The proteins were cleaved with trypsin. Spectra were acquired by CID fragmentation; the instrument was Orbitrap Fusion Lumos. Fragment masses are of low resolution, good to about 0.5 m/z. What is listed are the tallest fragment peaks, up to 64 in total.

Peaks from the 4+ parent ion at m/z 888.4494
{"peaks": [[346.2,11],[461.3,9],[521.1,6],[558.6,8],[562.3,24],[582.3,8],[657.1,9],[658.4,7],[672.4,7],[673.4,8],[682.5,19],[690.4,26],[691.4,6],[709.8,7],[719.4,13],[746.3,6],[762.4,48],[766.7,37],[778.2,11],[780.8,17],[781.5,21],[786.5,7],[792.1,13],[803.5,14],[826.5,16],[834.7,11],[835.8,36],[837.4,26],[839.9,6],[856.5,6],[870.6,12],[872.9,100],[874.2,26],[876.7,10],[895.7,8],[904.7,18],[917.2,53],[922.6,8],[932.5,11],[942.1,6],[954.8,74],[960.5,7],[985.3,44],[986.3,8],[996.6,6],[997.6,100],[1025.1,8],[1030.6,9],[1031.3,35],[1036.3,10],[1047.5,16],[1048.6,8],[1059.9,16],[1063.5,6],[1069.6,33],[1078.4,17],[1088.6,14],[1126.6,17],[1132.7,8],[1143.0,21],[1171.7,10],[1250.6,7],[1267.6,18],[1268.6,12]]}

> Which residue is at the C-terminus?
Arginine (R).

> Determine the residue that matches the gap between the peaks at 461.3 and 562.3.
The peaks are 101.0 apart, matching threonine (T) with residue mass 101.0.

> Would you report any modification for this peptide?
Yes. Reportable: a TMT 6/10/11-plex tag on the N-terminus.

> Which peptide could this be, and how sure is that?
(tmt)-RELDALGHELPVLAPQWEGYDELQTDGNR (very strong, 99%)

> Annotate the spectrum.
| m/z | ion |
|---|---|
| 346.2 | y3 |
| 461.3 | y4 |
| 562.3 | y5 |
| 690.4 | y6 |
| 803.5 | y7 |
| 932.5 | y8 |
| 1047.5 | y9 |
| 1267.6 | y11 |
| 792.1 | y13++ |
| 904.7 | y15++ |
| 996.6 | y17++ |
| 682.5 | b10++ |
| 780.8 | b12++ |
| 837.4 | b13++ |
| 872.9 | b14++ |
| 582.3 | b14+++ |
| 985.3 | b16++ |
| 1078.4 | b17++ |
| 719.4 | b17+++ |
| 1143.0 | b18++ |
| 762.4 | b18+++ |
| 835.8 | b20+++ |
| 917.2 | b22+++ |
| 954.8 | b23+++ |
| 997.6 | b24+++ |
| 1031.3 | b25+++ |
| 1088.6 | b27+++ |
| 1126.6 | b28+++ |
| 672.4 | y6-H2O |
| 1030.6 | y9-NH3 |
| 895.7 | y15-H2O++ |
| 673.4 | y6-NH3 or b10-H2O++ |
| 691.4 | y6 isotope |
| 1048.6 | y9 isotope |
| 1268.6 | y11 isotope |